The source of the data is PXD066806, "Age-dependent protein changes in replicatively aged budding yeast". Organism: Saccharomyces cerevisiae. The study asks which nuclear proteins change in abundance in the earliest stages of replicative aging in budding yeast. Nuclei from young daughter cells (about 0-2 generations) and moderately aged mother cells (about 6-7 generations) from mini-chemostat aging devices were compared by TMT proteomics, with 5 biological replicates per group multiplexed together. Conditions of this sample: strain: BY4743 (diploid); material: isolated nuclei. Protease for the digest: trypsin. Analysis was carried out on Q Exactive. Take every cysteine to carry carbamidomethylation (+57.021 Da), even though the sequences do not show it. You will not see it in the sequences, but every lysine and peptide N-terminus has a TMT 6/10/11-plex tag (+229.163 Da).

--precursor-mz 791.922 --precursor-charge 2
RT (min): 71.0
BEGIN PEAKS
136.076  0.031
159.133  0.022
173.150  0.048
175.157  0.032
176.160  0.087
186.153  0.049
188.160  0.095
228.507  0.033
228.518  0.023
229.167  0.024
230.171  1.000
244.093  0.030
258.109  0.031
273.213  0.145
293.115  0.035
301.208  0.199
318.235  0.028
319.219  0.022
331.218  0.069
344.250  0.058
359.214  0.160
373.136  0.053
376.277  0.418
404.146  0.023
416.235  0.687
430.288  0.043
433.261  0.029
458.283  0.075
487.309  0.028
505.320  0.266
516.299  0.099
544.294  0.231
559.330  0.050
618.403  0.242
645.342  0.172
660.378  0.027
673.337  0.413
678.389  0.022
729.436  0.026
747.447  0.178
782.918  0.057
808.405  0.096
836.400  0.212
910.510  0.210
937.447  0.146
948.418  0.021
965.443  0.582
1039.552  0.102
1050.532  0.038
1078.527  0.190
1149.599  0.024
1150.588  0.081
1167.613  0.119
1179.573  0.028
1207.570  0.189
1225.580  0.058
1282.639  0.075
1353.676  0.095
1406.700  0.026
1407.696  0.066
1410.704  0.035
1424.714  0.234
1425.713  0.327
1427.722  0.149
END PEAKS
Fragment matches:
  376.277 y(1)
  505.320 y(2)
  618.403 y(3)
  747.447 y(4)
  910.510 y(5)
  1039.552 y(6)
  1167.613 y(7)
  1282.639 y(8)
  301.208 b(1)
  416.235 b(2)
  544.294 b(3)
  673.337 b(4)
  836.400 b(5)
  965.443 b(6)
  1078.527 b(7)
  1207.570 b(8)
  487.309 y(2)-H2O
  729.436 y(4)-H2O
  1149.599 y(7)-H2O
  1150.588 y(7)-NH3
  948.418 b(6)-NH3
  273.213 a(1)
  516.299 a(3)
  645.342 a(4)
  808.405 a(5)
  937.447 a(6)
  1050.532 a(7)
  1179.573 a(8)
  782.918 p-H2O(2+)
  244.093 DQ internal
  258.109 QE internal
  293.115 EY internal
  373.136 DQE internal
  136.076 Imm-Y
  230.171 cleaved tag
Plausible peptides: {"ADQEYEIEK": "very high"}
Elemental formula: C64[13C]8H113N13[15N]2O24
Calculated mass: 1581.8292 Da
Bond coverage: 8 of 8
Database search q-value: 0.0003
From protein: V-type proton ATPase subunit E (VMA4, P22203)